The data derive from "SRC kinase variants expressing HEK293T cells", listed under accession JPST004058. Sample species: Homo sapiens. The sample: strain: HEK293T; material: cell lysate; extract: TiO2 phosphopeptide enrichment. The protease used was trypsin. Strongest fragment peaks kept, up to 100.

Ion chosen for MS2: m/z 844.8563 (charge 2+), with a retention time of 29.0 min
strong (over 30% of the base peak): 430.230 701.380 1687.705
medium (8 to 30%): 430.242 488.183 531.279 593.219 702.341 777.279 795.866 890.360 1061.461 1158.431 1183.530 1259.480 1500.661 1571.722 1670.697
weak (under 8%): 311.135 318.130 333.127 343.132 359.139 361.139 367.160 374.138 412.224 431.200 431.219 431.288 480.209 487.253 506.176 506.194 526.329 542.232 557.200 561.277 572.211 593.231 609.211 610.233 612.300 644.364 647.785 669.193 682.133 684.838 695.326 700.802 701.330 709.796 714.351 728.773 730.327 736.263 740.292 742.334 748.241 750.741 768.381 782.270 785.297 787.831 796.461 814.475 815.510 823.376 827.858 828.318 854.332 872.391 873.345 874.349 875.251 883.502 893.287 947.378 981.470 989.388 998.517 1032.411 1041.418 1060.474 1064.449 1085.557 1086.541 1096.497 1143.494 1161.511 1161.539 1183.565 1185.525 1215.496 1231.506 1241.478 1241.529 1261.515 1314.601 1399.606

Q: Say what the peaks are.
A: y(4) (430.230), y(5) (531.279), y(6) (644.364), y(7) (701.380), y(8) (814.475), y(9) (981.470), y(10) (1096.497), y(11) (1183.530), y(13) (1399.606), y(14) (1500.661), b(5) (506.194), b(8) (875.251), b(12) (1259.480), y(4)-H2O (412.224), y(8)-H2O (796.461), y(10)-H3PO4 (998.517), y(11)-H3PO4 (1085.557), y(12)-H2O^2+ (647.785), b(4)-H2O (359.139), b(5)-H2O (488.183), b(8)-H3PO4 (777.279), b(9)-H3PO4 (890.360), b(10)-H3PO4 (947.378), b(11)-H3PO4 (1060.474), b(12)-H3PO4 (1161.511), b(12)-H2O (1241.478), parent-H3PO4^2+ (795.866), int TSE (318.130)

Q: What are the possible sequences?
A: GMTSESDS[+79.9663]IGLTPGEK
Certainty: 99%
Could also be: none found